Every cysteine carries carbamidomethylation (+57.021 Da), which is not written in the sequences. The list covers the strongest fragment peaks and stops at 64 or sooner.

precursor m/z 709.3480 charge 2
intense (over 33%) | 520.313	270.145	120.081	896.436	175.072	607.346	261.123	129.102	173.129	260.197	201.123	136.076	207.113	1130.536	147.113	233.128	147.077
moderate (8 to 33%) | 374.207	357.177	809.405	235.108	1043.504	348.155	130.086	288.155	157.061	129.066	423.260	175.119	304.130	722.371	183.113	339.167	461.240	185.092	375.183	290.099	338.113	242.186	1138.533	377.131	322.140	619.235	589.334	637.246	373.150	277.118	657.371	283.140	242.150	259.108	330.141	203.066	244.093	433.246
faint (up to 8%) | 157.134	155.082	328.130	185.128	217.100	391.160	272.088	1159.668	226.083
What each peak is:
  120.081 Imm-F
  129.102 y1-H2O+
  130.086 y1-NH3+
  136.076 Imm-Y
  147.077 a2+
  147.113 y1+
  157.061 b2-H2O+
  173.129 SL-CO internal
  175.072 b2+
  183.113 SL-H2O internal
  185.092 SP internal
  201.123 SL internal
  203.066 SD internal
  207.113 SF-CO internal
  233.128 PY-CO internal
  235.108 SF internal
  242.186 y2-H2O+
  260.197 y2+
  261.123 PY internal
  270.145 b3-H2O+
  272.088 SSD-H2O internal
  288.155 b3+
  290.099 SSD internal
  304.130 SFS-H2O internal
  322.140 SFS internal
  348.155 SPY internal
  357.177 b4-H2O+
  374.207 PYL internal
  377.131 SSDS internal
  423.260 y3+
  461.240 SPYL internal
  520.313 y4+
  589.334 y5-H2O+
  607.346 y5+
  722.371 y6+
  809.405 y7+
  896.436 y8+
  1043.504 y9+
  1130.536 y10+
Top candidate: SSLSFSSDSPYLK
Posterior probability: 99%
Mods: none; Formula: C63H96N14O23; Monoisotopic mass: 1416.6773 Da; Precursor error: +2.9 ppm; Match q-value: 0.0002; Protein match: Flagellar protein (TDE_2761, F7IU54); Organism: Treponema denticola; Neutral mass: 1416.681 Da

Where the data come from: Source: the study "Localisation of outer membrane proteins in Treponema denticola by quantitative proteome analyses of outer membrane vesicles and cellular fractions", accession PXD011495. Organism: Treponema denticola ATCC 35405. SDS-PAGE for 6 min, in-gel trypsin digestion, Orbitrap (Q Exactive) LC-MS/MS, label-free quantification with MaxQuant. Sample details: strain: ATCC 35405. Proteins were digested with trypsin. The data come from Q Exactive.